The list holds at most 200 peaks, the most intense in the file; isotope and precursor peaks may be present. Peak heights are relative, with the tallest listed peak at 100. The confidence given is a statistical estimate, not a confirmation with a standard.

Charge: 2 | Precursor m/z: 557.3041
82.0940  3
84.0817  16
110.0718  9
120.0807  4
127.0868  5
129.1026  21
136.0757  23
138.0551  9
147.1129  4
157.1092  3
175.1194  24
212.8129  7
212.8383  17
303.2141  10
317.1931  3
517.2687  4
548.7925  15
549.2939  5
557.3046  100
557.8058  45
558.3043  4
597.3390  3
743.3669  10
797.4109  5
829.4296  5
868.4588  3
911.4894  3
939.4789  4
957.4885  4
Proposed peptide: RTIPEAEAAR, confident, 99%
Modified residues: none
Explained intensity: 64%
Backbone bonds with an ion: 6 of 9
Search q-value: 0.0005
Order taken from the database: T2-I3, P4-E5, A6-E7
Peak annotations:
157.1092 y(1)-H2O
175.1194 y(1)
317.1931 y(3)
517.2687 y(5)
548.7925 prec-NH3 2+
549.2939 prec-NH3 2+ iso1
557.3046 prec 2+
557.8058 prec 2+ iso1
558.3043 prec 2+ iso2
597.3390 b(5)
743.3669 y(7)
797.4109 b(7)
868.4588 b(8)
911.4894 a(9)
939.4789 b(9)
957.4885 y(9)

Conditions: The sample derives from Dreissena polymorpha. Digestion protease: trypsin. Run on Q Exactive HF.